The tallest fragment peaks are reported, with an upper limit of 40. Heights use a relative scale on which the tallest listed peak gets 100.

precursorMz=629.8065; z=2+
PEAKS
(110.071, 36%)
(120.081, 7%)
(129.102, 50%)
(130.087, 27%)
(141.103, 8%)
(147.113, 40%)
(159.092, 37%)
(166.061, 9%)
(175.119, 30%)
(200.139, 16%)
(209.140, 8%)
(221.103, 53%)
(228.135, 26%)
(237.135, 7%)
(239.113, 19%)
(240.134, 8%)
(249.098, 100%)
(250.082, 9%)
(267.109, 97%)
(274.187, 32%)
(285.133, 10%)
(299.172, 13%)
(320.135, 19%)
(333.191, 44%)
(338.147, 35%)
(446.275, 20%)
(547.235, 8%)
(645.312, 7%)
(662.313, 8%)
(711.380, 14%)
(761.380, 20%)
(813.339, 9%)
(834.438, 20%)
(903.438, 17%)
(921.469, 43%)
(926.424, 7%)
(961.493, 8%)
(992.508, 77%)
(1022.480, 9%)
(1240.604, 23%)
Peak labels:
110.071 immonium H
129.102 y1-18
130.087 y1-17
147.113 y1
159.092 immonium W
239.113 a2
249.098 b2-18
267.109 b2
320.135 b3-18
333.191 y2
338.147 b3
446.275 y3
813.339 b8
834.438 y7
921.469 y8
926.424 b9
992.508 y9
Proposed sequence: EHASGTTELWK 0.99
Elemental formula: C55H83N15O19
Calculated mass: 1257.5990 Da
Bonds covered: 6 of 10
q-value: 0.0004
Species: Verticillium dahliae
Neutral mass: 1257.598 Da
Order not fixed by the main ion series: E1-H2, G5-E8

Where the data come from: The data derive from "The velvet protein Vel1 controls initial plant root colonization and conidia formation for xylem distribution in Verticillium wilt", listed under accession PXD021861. The origin of the sample is Verticillium dahliae JR2. Experimental condition: strain: JR2; material: mycelium; medium: potato dextrose medium; time: 72 h growth; extract: GFP-Trap affinity pull-down. The peptides result from digestion with trypsin. Run on Q Exactive HF. Note that fragments of known charge are reported as if singly charged.